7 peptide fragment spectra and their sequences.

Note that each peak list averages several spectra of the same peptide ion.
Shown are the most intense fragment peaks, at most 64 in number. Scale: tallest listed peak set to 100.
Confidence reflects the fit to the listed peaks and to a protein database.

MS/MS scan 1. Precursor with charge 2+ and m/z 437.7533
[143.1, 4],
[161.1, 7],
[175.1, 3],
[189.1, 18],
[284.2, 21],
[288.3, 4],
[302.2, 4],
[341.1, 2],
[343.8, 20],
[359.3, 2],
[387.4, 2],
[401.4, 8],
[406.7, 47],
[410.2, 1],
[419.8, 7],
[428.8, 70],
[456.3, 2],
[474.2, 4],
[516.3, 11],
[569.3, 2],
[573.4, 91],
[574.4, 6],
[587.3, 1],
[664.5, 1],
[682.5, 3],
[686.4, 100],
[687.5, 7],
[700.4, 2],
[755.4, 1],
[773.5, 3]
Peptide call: TSIGDLLR 99%
Explained intensity: 85% | Protein's organism: Schizosaccharomyces pombe
Marked peaks: a2 at 161.1, y1 at 175.1, b2 at 189.1, b3-H2O at 284.2, y2 at 288.3, b3 at 302.2, y6²⁺ at 343.8, b4 at 359.3, y3 at 401.4, precursor-H2O²⁺ at 428.8, b5 at 474.2, y4 at 516.3, b6-H2O at 569.3, y5 at 573.4, y5 M+1 at 574.4, b6 at 587.3, b7-H2O at 682.5, y6 at 686.4, y6 M+1 at 687.5, b7 at 700.4, y7 at 773.5

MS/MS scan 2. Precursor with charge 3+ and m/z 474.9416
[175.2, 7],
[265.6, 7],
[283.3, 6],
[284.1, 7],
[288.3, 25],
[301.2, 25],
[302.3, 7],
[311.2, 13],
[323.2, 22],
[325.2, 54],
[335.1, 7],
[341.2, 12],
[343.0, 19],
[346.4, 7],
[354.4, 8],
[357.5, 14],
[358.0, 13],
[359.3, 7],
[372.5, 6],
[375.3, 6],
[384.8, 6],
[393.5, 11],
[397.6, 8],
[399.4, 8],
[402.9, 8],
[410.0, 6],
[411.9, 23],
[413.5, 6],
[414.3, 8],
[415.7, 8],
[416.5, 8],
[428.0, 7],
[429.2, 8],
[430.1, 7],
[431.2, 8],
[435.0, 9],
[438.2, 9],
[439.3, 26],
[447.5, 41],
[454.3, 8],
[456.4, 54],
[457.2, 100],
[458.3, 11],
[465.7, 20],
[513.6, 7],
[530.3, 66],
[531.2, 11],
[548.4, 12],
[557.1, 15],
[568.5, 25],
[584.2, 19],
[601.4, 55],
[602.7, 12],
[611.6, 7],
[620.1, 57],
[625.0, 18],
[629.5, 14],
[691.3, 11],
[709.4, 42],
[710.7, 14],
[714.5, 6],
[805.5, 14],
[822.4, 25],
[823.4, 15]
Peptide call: YFLLTAIANQLR 99%
Explained intensity: 41% | Protein's organism: Schizosaccharomyces pombe
Marked peaks: y1 at 175.2, a2 at 283.3, y2 at 288.3, y5²⁺ at 301.2, b2 at 311.2, b6-H2O²⁺ at 346.4, y6²⁺ at 358.0, y7²⁺ at 393.5, b7-H2O²⁺ at 402.9, b7²⁺ at 411.9, b8²⁺ at 447.5, y4 at 530.3, y4 M+1 at 531.2, y10²⁺ at 557.1, b10²⁺ at 568.5, y5 at 601.4, b11²⁺ at 625.0, b6 at 709.4, y6 at 714.5, b7 at 822.4, b7 M+1 at 823.4

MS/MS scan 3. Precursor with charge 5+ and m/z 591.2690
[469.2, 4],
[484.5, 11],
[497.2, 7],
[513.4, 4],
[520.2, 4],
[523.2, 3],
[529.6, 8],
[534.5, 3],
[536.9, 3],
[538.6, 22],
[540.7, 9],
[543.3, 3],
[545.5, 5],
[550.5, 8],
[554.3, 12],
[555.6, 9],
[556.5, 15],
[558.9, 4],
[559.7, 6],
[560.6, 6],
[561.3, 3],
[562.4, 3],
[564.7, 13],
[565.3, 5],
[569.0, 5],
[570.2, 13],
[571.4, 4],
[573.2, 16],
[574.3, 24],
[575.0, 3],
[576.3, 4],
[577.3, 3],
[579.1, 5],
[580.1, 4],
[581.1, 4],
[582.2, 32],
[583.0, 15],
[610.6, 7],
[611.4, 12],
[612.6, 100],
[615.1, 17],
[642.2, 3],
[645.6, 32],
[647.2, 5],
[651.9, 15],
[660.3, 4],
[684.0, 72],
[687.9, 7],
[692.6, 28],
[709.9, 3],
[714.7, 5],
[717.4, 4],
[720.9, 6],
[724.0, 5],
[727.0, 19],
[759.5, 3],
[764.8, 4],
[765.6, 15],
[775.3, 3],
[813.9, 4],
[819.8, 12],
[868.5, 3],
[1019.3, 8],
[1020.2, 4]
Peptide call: VSYFYDEDVGNYHYGPQHPM[Oxidation]KPHR 90%
Explained intensity: 37% | Protein's organism: Schizosaccharomyces pombe
Marked peaks: b4 at 497.2, y13³⁺ at 555.6, y15³⁺ at 612.6, y16³⁺ at 645.6, b5 at 660.3, y17³⁺ at 684.0, b12²⁺ or y18³⁺ at 727.0, b6 at 775.3, b8 at 1019.3, b8 M+1 at 1020.2

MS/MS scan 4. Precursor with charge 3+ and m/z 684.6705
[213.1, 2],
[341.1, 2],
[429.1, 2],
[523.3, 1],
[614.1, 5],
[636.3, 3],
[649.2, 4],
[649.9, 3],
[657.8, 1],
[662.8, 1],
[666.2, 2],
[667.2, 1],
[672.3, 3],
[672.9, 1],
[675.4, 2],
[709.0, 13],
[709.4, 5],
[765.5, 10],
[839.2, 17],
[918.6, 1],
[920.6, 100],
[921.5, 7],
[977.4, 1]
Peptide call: VLYFLGC[Carbamidomethyl]FYEEC[Carbamidomethyl]VKPK 90%
Explained intensity: 77% | Protein's organism: Schizosaccharomyces pombe
Marked peaks: b5 at 636.3, y11²⁺ at 709.0, y12²⁺ at 765.5, y13²⁺ at 839.2, y14²⁺ at 920.6

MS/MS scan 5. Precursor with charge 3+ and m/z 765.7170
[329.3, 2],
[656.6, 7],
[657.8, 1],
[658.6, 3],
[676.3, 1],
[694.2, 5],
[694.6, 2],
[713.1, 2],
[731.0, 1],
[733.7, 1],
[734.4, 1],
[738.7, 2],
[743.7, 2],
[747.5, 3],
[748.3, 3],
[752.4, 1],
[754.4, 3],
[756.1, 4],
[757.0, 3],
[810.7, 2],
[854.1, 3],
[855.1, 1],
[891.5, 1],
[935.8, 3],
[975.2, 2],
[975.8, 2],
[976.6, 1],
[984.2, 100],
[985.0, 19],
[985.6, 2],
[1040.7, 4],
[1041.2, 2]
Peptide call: TNIPYSPNSNHEEINSIPLR 90%
Explained intensity: 64% | Protein's organism: Schizosaccharomyces pombe
Marked peaks: y17³⁺ at 656.6, y18³⁺ at 694.2, y14²⁺ at 810.7, y15²⁺ at 854.1, y16²⁺ at 935.8, y17²⁺ at 984.2, y18²⁺ at 1040.7

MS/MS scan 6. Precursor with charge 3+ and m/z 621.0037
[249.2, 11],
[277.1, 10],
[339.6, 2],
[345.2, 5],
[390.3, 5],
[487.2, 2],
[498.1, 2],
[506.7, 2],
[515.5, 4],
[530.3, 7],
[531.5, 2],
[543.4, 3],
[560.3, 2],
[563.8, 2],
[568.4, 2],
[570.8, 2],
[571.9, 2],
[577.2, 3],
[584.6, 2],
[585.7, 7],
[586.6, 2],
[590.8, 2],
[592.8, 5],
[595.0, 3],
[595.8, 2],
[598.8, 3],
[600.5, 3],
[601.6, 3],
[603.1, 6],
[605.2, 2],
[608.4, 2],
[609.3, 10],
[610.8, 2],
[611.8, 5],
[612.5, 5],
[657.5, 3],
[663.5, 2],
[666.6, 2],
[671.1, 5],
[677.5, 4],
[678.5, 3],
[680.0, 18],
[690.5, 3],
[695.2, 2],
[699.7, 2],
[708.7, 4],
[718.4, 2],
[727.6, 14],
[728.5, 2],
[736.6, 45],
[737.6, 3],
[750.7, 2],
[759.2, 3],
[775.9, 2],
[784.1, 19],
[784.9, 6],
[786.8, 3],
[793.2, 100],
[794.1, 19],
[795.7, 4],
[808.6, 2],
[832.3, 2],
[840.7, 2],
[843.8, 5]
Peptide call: YLILDTLGHGTFGQVAR 99%
Explained intensity: 58% | Protein's organism: Schizosaccharomyces pombe
Marked peaks: a2 at 249.2, b2 at 277.1, y3 at 345.2, b3 at 390.3, y5 at 530.3, y11²⁺ at 571.9, y6 at 677.5, y13²⁺ at 680.0, y14-H2O²⁺ at 727.6, y14²⁺ at 736.6, y15-H2O²⁺ at 784.1, y15²⁺ at 793.2

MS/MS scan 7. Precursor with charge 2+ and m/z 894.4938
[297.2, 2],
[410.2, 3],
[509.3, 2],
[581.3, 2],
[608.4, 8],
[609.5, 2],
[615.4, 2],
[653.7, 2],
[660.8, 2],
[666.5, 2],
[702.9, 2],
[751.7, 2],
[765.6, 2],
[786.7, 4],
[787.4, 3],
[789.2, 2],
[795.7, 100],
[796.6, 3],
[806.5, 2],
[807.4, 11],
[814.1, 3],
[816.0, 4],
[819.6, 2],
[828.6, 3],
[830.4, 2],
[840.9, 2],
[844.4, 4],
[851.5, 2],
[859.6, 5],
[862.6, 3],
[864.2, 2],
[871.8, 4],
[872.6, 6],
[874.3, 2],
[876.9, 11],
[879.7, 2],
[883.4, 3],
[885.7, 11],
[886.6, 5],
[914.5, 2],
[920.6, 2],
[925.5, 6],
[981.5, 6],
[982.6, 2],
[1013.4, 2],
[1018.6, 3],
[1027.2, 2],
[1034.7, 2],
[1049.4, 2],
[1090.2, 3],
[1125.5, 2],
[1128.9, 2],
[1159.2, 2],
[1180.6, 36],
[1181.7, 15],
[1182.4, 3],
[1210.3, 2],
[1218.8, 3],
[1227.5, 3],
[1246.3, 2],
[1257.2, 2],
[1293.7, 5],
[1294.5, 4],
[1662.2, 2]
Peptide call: VVPAQLPYISFNLNGR 90%
Explained intensity: 60% | Protein's organism: Schizosaccharomyces pombe
Marked peaks: b6 at 608.4, b6 M+1 at 609.5, y14²⁺ at 795.7, y7 at 807.4, b8-NH3 at 851.5, precursor-H2O²⁺ at 885.7, y8 at 920.6, b9 at 981.5, b9 M+1 at 982.6, y10 at 1180.6, y10 M+1 at 1181.7, y11 at 1293.7, y11 M+1 at 1294.5

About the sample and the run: The sample material stems from Schizosaccharomyces pombe. Fragmentation mode: CID. The fragment scans are low resolution (about ±0.5 m/z).